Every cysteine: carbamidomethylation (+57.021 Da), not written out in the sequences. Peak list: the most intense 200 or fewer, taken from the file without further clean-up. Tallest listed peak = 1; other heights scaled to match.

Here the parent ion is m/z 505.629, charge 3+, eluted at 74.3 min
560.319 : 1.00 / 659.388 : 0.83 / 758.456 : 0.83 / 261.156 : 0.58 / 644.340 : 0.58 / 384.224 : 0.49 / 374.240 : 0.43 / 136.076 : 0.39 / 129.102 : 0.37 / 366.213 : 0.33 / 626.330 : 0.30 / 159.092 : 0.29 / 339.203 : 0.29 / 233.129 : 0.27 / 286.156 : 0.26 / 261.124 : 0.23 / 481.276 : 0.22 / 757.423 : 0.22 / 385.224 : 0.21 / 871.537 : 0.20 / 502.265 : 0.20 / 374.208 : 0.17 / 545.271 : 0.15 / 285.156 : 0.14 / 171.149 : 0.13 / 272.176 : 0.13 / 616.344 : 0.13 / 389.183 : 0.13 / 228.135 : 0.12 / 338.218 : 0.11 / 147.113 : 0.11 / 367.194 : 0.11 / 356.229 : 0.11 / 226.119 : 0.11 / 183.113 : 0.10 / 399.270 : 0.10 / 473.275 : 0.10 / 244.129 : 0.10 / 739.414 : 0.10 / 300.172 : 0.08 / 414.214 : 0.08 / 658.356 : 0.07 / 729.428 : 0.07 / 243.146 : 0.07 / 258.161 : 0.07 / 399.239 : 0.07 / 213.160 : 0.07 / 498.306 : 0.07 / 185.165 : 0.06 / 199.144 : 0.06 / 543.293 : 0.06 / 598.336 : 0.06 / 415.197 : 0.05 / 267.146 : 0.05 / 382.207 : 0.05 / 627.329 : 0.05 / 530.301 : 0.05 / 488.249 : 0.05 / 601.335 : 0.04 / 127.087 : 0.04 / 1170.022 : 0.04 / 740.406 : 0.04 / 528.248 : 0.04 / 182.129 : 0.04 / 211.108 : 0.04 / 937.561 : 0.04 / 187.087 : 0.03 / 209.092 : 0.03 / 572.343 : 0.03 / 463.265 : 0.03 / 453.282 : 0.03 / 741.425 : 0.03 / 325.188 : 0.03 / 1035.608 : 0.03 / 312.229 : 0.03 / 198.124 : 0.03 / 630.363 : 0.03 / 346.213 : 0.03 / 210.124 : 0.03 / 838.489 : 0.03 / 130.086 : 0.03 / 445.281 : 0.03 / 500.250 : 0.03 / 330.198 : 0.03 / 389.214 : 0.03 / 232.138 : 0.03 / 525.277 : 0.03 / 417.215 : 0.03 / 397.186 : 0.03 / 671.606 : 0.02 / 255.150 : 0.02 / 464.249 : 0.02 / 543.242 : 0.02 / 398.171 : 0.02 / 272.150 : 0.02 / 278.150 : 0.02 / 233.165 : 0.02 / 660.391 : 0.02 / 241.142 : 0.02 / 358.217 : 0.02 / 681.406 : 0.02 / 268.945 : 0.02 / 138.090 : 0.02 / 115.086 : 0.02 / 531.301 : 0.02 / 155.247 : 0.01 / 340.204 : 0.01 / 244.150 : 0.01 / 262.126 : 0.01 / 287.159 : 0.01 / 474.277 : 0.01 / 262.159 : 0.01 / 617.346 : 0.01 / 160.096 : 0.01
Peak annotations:
mz,ion
147.113,y1
261.156,y2
374.240,y3
560.319,y4
659.388,y5
330.198,y5^2
758.456,y6
871.537,y7
228.135,b2
285.156,b3
384.224,b4
481.276,b5
644.340,b6
757.423,b7
129.102,y1-H2O
130.086,y1-NH3
243.146,y2-H2O
244.129,y2-NH3
356.229,y3-H2O
543.293,y4-NH3
272.150,y4-NH3^2
741.425,y6-NH3
210.124,b2-H2O
211.108,b2-NH3
267.146,b3-H2O
366.213,b4-H2O
367.194,b4-NH3
463.265,b5-H2O
464.249,b5-NH3
626.330,b6-H2O
739.414,b7-H2O
838.489,b8-H2O
453.282,a5
616.344,a6
729.428,a7
171.149,VV-CO internal
185.165,IV-CO internal
199.144,VV internal
213.160,IV internal
233.129,PY-CO internal
258.161,VW-CO internal
261.124,PY internal
272.176,WL-CO internal
286.156,VW internal
300.172,WL internal
312.229,IVV internal
374.208,PYI internal
385.224,VVW internal
399.239,VWL internal
414.214,WLN internal
417.215,GVPY internal
473.275,VPYI internal
498.306,IVVW internal
572.343,PYIVV internal
136.076,immonium Y
159.092,immonium W
160.096,immonium W iso1
244.150,y2-H2O iso1
262.126,PY internal iso1
262.159,y2 iso1
287.159,VW internal iso1
474.277,VPYI internal iso1
617.346,a6 iso1
627.329,b6-H2O iso1
660.391,y5 iso1
Likeliest peptide: QVGVPYIVVWLNK [firm, 99%]
Modifications: none; Formula: C74H115N17O17; Intensity explained: 82%; Bond coverage: 11 of 12; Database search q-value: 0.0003; Precursor neutral mass: 1513.865 Da; Order not fixed by the main ion series: Q1-V2

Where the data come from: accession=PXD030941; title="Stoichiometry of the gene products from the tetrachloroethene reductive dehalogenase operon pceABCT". Digestion enzyme: trypsin. The experiment used Orbitrap Exploris 480 as its mass spectrometer.